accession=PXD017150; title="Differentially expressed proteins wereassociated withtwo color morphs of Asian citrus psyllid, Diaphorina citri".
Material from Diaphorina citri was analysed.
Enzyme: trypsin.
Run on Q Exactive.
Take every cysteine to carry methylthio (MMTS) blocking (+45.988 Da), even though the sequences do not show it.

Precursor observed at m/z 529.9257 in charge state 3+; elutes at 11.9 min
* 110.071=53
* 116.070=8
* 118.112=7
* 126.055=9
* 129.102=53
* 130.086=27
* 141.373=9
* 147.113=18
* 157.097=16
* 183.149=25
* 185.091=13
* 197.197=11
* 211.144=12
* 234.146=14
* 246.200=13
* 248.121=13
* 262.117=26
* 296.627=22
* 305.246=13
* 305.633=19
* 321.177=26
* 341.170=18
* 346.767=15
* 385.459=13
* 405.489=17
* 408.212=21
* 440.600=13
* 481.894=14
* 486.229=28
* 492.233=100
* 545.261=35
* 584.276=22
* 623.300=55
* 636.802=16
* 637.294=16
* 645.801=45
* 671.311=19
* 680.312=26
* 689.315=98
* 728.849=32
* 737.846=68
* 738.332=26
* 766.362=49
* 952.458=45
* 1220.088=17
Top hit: LPSSGGHSVE[Methyl]SQSSSK
Estimated confidence: 90%
Error: +1.0 ppm | Intensity explained: 68% | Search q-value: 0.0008 | Protein match: Uncharacterized protein LOC113468189 (LOC113468189, A0A3Q0IWZ0) | Position in protein: 27-42 | Protein's organism: Diaphorina citri
Peak identities: immonium H (110.071), y1-H2O (129.102), y1-NH3 (130.086), y1 (147.113), internal-PS-CO (157.097), a2 (183.149), internal-PS (185.091), b2 (211.144), y2 (234.146), y3 (321.177), y4 (408.212), y15+++ (492.233), y10++ (545.261), y6 (623.300), y13-H2O++ (636.802), y13-NH3++ (637.294), y13++ (645.801), y14-H2O++ (680.312), y14++ (689.315), y15++ (737.846), y7 (766.362), y9 (952.458)